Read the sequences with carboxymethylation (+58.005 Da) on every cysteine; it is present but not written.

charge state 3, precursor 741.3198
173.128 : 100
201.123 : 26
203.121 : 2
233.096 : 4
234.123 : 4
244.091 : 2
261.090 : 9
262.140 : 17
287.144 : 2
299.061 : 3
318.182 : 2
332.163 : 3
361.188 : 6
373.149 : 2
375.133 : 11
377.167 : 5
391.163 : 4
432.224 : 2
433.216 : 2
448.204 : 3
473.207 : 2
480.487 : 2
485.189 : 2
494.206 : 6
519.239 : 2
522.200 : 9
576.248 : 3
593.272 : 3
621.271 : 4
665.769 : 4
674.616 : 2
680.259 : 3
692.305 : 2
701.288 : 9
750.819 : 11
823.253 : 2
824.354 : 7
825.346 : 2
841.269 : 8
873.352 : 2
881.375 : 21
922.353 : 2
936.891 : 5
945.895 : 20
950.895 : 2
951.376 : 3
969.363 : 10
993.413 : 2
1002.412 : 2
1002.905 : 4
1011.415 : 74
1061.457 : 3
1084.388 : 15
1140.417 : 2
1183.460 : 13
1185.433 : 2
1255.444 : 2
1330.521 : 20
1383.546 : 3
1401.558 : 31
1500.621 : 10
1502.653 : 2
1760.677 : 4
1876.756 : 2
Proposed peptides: {"TVMENFVAFVDKCCAADDK": "near certain"}
Modifications: only the fixed ones; Molecular formula: C94H144N22O34S3; Calculated mass: 2220.9377 Da; Precursor error: -0.1 ppm; Matched intensity: 88%; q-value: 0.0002; From protein: Albumin (ALB, P02769)
Marked peaks:
173.13,a2
1011.42,y17²⁺
1401.56,y12
201.12,b2
881.38,y15²⁺
945.90,y16²⁺
1330.52,y11
262.14,y2
1084.39,y9
1183.46,y10
750.82,y13²⁺
375.13,internal MEN
1500.62,y13
969.36,y8
701.29,y12²⁺
261.09,internal ME
522.20,internal MENF
841.27,y7
824.35,y14²⁺
361.19,internal NFV
936.89,y16-H2O²⁺
377.17,y3
391.16,internal ENF
665.77,y11²⁺
233.10,internal ME-CO
1002.91,y17-NH3²⁺
680.26,y6
448.20,y4
332.16,b3
1383.55,y12-H2O
823.25,y7-H2O
1002.41,y17-H2O²⁺
244.09,internal EN
318.18,internal FVA
674.62,y17³⁺
373.15,internal ENF-H2O
432.22,internal NFVA
519.24,y5
485.19,y8²⁺

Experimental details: The biological source of the sample is Homo sapiens. Conditions of this sample: strain: adipose-derived mesenchymal stromal cells; material: conditioned medium; treatment: none (resting); extract: proteins retained on 3 kDa filter. The protease here was trypsin. What were the spectra measured on? Orbitrap Fusion.